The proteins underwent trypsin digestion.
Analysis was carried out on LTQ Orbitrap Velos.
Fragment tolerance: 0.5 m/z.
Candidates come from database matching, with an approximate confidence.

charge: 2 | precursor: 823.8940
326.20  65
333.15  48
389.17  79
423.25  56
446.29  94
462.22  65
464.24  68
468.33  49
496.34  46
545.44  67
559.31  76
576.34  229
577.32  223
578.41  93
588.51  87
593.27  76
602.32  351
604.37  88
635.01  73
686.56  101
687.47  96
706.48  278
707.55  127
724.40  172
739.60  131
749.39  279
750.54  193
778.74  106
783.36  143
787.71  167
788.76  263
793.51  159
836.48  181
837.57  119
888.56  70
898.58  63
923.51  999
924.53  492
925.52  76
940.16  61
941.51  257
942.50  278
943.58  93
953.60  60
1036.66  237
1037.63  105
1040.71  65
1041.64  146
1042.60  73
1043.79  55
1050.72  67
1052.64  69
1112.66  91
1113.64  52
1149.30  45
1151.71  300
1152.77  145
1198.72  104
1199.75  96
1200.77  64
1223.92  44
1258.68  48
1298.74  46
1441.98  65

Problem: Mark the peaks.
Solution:
mz,ion
389.17,y4
462.22,y10 2+
468.33,a5
496.34,b5
545.44,y6
576.34,y12 2+
593.27,b6-H2O
602.32,y7
706.48,b7-H2O
707.55,b7-H2O M+1
724.40,b7
749.39,y8
793.51,b8-H2O
836.48,y9
837.57,y9 M+1
898.58,b9
923.51,y10
924.53,y10 M+1
1036.66,y11
1037.63,y11 M+1
1151.71,y12
1152.77,y12 M+1
1258.68,b13
1298.74,y13

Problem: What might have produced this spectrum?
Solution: FSGGFDISSFGGVQGGK
Match confidence: 0.99
Other contenders: nothing close

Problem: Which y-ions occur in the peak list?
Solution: y4, y6, y7, y8, y9, y10, y11, y12 and y13.

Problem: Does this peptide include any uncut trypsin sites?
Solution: Zero.

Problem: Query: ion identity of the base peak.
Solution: m/z 923.51 is labelled y10, which refers to the last 10 residues (SSFGGVQGGK), charge 1+.

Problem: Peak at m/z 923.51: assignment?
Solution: m/z 923.51 is assigned as y10, that is, the last 10 residues (SSFGGVQGGK), charge 1+.